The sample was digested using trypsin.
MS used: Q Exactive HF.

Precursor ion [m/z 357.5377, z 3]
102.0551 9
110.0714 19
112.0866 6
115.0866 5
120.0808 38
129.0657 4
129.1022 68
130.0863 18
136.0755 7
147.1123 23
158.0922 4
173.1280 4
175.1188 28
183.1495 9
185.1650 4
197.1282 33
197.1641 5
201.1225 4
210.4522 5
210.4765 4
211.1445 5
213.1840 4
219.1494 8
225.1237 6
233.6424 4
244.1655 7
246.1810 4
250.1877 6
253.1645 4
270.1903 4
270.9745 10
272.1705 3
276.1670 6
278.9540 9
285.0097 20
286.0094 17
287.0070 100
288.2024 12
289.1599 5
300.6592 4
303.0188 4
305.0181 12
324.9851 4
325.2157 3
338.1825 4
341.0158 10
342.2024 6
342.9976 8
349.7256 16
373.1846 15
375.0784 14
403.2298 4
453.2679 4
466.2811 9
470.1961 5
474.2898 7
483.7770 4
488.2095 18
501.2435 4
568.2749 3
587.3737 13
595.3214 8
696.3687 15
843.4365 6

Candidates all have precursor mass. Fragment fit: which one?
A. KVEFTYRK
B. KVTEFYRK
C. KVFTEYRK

Answer: C
Totals of matched b and y ions: 4 for A, 4 for B and 6 for C.

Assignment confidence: 99%
Assignments: 147.1123 is y1, 466.2811 is y3, 233.6424 is y3²⁺, 595.3214 is y4, 696.3687 is y5, 843.4365 is y6, 129.1022 is y1-H2O, 130.0863 is y1-NH3, 289.1599 is y4-H2O²⁺, 211.1445 is b2-NH3, 102.0551 is E immonium, 112.0866 is R-NH3 immonium, 120.0808 is F immonium, 136.0755 is Y immonium